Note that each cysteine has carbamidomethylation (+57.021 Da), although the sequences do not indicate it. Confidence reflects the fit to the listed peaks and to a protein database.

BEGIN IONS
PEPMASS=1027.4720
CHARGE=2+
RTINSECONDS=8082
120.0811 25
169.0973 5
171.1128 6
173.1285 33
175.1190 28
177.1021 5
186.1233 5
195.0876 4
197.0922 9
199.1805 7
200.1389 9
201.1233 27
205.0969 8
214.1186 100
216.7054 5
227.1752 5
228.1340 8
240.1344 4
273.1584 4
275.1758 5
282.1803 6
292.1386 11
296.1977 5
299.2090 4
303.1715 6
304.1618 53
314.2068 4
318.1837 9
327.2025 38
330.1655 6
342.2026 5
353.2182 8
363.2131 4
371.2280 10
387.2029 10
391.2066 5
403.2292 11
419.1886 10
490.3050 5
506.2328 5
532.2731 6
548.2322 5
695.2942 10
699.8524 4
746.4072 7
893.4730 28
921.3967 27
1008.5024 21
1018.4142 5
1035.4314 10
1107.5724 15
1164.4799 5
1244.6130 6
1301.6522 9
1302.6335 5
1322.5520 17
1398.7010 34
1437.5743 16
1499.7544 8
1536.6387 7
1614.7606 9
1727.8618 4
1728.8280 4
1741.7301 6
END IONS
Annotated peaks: 175.1190: y1 +R; 304.1618: y2 +E; 419.1886: y3 +D; 548.2322: y4 +E; 695.2942: y5 +F; 921.3967: y7 +PE; 1035.4314: y8 +N; 1164.4799: y9 +E; 1322.5520: y11 +GT; 1437.5743: y12 +D; 1536.6387: y13 +V; 201.1233: b2 +SI; 314.2068: b3 +I; 371.2280: b4 +G; 1018.4142: y8-NH3; 296.1977: b3-H2O; 353.2182: b4-H2O; 173.1285: a2; 318.1837: internal IGF; 120.0811: imm. F
Candidates, best first:
  SIIGFVDGTENPEFEDER (prob. 99%)
PTMs: none | Molecular formula: C89H132N22O34 | Theoretical neutral mass: 2052.9276 Da | Precursor error: +0.9 ppm | Cleavages seen: 14 of 17 | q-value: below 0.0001 | Taxon: Proteus mirabilis | Measured neutral mass: 2052.929 Da
Apparently also in the isolation window: VNIIDTPGHVDFTIEVER, charge 2, m/z 1027.53; its peaks: 214.1186: b2; 327.2025: b3; 403.2292: y3; 532.2731: y4; 746.4072: y6; 893.4730: y7; 1008.5024: y8; 1107.5724: y9; 1301.6522: y11; 1398.7010: y12; 1499.7544: y13; 1727.8618: y15

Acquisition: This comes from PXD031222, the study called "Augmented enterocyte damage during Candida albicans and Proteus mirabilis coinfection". Organisms in this study: Candida albicans and Proteus mirabilis HI4320. Sample conditions: strain: HI4320; medium: KBM cell culture medium; treatment: none (unconditioned medium); time: 5 h. The digestion used trypsin. For these measurements the instrument was Q Exactive HF.